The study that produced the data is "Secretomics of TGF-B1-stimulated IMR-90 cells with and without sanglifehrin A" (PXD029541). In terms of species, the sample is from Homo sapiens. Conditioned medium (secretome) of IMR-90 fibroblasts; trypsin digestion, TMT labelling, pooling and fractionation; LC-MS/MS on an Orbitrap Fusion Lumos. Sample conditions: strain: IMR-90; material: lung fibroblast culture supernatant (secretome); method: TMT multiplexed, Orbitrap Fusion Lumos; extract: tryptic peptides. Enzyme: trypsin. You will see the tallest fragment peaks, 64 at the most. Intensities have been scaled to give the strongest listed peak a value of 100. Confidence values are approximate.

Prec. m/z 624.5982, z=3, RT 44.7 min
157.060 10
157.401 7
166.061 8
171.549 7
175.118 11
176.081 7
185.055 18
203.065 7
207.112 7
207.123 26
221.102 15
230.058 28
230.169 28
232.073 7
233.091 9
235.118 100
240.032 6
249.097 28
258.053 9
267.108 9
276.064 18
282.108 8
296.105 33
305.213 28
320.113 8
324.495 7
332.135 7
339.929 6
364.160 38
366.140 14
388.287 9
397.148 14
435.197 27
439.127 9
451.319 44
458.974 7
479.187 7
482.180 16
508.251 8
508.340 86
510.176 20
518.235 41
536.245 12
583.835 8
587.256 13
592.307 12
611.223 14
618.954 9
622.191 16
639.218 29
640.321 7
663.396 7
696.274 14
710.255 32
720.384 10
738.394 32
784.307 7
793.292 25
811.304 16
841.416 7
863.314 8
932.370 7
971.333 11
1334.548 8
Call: C[Carbamidomethyl]DPHEATC[Carbamidomethyl]YDDGK[TMTpro] (prob. 0.99)
PTMs: carbamidomethylation on C1, carbamidomethylation on C8 and a TMTpro tag on K13 | Molecular formula: C70[13C]7H115N19[15N]2O29S2 | Matched intensity: 47% | Bonds covered: 9 of 12 | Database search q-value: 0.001
Interpreted peaks:
157.060 10 ?
157.401 7 ?
166.061 8 ?
171.549 7 ?
175.118 11 ?
176.081 7 ?
185.055 18 ?
203.065 7 ?
207.112 7 ?
207.123 26 ?
221.102 15 ?
230.058 28 ?
230.169 28 ?
232.073 7 ?
233.091 9 ?
235.118 100 ?
240.032 6 ?
249.097 28 ?
258.053 9 b_2-H2O
267.108 9 ?
276.064 18 b_2
282.108 8 ?
296.105 33 ?
305.213 28 cleaved tag
320.113 8 b_5²⁺
324.495 7 ?
332.135 7 ?
339.929 6 ?
364.160 38 int(PHE)
366.140 14 ?
388.287 9 ?
397.148 14 b_7-H2O²⁺
435.197 27 int(PHEA)
439.127 9 int(C[Carbamidomethyl]YD)
451.319 44 y_1
458.974 7 ?
479.187 7 int(DPHE)
482.180 16 a_4
508.251 8 ?
508.340 86 y_2
510.176 20 b_4
518.235 41 ?
536.245 12 int(PHEAT)
583.835 8 ?
587.256 13 ?
592.307 12 ?
611.223 14 a_5
618.954 9 ?
622.191 16 ?
639.218 29 b_5
640.321 7 ?
663.396 7 ?
696.274 14 int(PHEATC[Carbamidomethyl])
710.255 32 b_6
720.384 10 y_4-H2O
738.394 32 y_4
784.307 7 ?
793.292 25 b_7-H2O
811.304 16 b_7
841.416 7 ?
863.314 8 ?
932.370 7 ?
971.333 11 b_8
1334.548 8 ?